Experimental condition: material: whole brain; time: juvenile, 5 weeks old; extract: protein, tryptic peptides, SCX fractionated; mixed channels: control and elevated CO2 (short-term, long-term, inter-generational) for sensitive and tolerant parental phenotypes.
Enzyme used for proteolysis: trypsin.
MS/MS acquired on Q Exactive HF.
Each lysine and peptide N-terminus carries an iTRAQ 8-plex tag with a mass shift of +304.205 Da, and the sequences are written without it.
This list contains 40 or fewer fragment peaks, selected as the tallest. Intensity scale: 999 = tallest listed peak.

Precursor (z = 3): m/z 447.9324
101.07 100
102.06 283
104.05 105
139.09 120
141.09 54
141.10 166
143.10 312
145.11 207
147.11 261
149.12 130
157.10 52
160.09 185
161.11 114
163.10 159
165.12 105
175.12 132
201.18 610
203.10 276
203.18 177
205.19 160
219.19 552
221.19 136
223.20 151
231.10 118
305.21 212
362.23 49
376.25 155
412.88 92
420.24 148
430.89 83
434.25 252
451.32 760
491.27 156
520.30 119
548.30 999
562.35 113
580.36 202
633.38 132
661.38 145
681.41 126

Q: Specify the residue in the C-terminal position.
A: Lysine, i.e. K.

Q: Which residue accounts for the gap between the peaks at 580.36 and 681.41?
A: gap=101.05; residue=threonine (T); residue mass=101.05

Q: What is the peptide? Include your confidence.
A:
* EGGITEK, secure

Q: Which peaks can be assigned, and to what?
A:
immonium E: 102.06
intact tag: 305.21
b1: 434.25
y1: 451.32
b2: 491.27
a3: 520.30
b3: 548.30
y2-18: 562.35
y2: 580.36
a4: 633.38
b4: 661.38
y3: 681.41

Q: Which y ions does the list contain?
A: y1, y2 and y3.

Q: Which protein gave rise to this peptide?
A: Triosephosphate isomerase (A0A3Q1F0Y5), residues 134 to 140.

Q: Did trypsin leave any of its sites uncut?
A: None were missed.